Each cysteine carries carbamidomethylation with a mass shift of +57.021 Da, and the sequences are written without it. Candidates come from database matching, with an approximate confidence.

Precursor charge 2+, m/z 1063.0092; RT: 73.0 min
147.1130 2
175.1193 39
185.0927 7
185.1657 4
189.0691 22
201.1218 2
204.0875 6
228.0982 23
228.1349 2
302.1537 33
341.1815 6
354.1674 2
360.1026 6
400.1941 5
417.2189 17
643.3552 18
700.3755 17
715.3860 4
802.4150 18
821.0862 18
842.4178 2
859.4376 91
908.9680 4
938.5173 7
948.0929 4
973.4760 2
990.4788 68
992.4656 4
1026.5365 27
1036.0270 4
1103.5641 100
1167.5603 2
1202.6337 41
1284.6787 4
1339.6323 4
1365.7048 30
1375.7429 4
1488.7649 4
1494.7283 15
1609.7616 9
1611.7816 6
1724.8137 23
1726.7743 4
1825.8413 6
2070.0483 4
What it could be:
  GMIVDDEYVLMGSANINQR	99%
Elemental formula: C89H145N25O31S2 | Calculated monoisotopic mass: 2123.9980 Da | Intensity explained: 70% | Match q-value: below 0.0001 | Order not fixed by the main ion series: G1-M2, V4-D5, A14-I16, N17-Q18
Fragment assignments: 175.12 = y1+, 417.22 = y3+, 715.39 = y6+, 802.42 = y7+, 859.44 = y8+, 990.48 = y9+, 1103.56 = y10+, 1202.63 = y11+, 1365.70 = y12+, 1494.73 = y13+, 1609.76 = y14+, 189.07 = b2+, 302.15 = b3+, 400.19 = y3-NH3+, 842.42 = y8-NH3+, 228.13 = int(NI), 360.10 = int(DDE)

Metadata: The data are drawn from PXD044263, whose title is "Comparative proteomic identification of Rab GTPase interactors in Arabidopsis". Taxonomy: Arabidopsis thaliana. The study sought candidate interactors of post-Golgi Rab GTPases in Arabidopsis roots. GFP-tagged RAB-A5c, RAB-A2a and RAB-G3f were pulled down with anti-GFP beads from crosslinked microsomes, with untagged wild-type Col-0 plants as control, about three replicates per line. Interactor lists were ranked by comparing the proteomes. Peptides were generated by digestion with trypsin. The experiment used Q Exactive as its mass spectrometer.